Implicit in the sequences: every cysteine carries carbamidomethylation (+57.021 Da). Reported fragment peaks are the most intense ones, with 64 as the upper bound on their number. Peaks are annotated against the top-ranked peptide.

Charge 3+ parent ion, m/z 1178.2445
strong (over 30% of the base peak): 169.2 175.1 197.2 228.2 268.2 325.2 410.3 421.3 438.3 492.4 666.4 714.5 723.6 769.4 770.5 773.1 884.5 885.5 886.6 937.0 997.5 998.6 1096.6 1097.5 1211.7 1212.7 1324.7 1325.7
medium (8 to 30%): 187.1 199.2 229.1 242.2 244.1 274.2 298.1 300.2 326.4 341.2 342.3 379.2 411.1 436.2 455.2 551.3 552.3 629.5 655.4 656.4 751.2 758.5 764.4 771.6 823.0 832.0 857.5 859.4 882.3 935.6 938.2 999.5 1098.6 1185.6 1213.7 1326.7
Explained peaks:
* 175.1 = y1 +R
* 274.2 = y2 +V
* 421.3 = y3 +F
* 492.4 = y4 +A
* 655.4 = y5 +Y
* 769.4 = y6 +N
* 884.5 = y7 +D
* 997.5 = y8 +L
* 1096.6 = y9 +V
* 1211.7 = y10 +D
* 1324.7 = y11 +L
* 244.1 = b3 +GGE
* 723.6 = b14^2
* 773.1 = b15^2 +V
* 455.2 = b6-NH3
* 770.5 = y6+i
* 998.6 = y8+i
* 1097.5 = y9+i
* 1325.7 = y11+i
Likeliest peptide: GGEGGNDTELREDDVVQPVAGILDVLDNYAFVR (0.90)
Error: -0.0 ppm | Cleavages seen: 14 of 32 | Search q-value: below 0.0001 | Protein: Transcription termination factor Rho (rho, I7G6F1) | Precursor neutral mass: 3531.712 Da | Order not fixed by the main ion series: G1-E3, G4-D14, V16-I22

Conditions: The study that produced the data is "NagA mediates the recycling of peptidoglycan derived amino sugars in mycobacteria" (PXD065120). Material from Mycolicibacterium smegmatis was analysed. Sample details: material: whole cells; medium: Middlebrook 7H9; time: mid-exponential phase (OD600 0.8); genotype: wild type. Cleaved with trypsin. Data acquired on Orbitrap Fusion. The fragment scans are low resolution (about ±0.5 m/z).